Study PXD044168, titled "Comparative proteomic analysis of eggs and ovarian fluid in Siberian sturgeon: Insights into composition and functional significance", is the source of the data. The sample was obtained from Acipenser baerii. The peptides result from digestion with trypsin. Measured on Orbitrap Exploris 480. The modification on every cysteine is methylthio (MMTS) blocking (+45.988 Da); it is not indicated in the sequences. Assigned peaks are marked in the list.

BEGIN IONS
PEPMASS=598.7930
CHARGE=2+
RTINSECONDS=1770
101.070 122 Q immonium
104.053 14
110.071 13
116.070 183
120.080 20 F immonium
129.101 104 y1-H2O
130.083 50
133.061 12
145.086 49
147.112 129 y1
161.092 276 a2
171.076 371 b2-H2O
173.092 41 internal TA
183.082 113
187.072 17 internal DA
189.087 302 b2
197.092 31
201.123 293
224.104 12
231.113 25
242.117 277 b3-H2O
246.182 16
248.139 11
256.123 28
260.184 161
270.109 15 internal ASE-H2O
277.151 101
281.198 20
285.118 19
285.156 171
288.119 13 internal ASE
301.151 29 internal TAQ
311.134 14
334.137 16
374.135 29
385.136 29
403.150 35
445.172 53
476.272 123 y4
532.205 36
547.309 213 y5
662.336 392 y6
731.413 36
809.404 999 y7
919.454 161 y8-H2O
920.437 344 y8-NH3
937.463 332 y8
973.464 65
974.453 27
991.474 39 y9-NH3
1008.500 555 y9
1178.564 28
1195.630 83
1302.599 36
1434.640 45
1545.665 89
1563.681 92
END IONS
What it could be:
#1 STAQFDASELK | near certain
Calculated monoisotopic mass: 1195.5721 Da | Error: -0.5 ppm | Source protein: Annexin (ANXA2, A0AAD8FQM1) | Residues: 104-114